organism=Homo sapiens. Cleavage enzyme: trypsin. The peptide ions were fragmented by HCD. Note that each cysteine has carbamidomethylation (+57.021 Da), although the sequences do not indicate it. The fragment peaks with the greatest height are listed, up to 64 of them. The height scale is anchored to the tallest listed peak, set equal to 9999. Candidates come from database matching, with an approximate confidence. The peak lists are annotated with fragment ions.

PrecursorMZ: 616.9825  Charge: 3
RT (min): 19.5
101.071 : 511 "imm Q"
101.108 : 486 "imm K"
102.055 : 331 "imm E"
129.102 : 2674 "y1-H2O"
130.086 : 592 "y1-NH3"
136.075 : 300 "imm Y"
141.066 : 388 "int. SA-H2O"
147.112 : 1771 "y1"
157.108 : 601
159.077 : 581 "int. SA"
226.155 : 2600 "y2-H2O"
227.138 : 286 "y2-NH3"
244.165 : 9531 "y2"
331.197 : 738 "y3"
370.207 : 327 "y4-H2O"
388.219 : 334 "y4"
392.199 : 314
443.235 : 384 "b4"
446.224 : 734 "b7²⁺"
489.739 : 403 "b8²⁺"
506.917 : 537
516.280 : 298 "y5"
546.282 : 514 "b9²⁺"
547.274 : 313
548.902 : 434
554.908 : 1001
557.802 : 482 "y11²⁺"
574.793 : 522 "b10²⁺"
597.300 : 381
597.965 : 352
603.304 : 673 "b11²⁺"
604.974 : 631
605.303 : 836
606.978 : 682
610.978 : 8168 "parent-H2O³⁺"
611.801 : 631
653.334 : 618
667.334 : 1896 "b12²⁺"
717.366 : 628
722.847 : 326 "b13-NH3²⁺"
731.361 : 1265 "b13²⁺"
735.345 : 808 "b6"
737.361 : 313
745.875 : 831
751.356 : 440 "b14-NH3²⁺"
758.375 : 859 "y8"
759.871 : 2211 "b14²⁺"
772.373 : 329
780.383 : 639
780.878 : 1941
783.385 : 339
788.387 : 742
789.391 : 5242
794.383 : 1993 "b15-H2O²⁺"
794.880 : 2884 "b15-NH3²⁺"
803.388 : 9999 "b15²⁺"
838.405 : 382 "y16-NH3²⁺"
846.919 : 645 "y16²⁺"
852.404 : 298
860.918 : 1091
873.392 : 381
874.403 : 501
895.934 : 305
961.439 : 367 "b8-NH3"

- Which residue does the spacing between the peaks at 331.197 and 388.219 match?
  It works out to 57.022, which fits glycine (G) (residue mass 57.021).

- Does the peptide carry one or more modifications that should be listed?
  None.

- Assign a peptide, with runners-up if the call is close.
  RQSAYERSLGGQQGSPK (99%)

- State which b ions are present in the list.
  b4, b6, b7, b8, b9, b10, b11, b12, b13, b14 and b15.

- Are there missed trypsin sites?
  2 missed, following R1 and R7.

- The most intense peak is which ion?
  m/z 803.388 corresponds to b15²⁺, i.e. the first 15 residues (RQSAYERSLGGQQGS), charge 2+.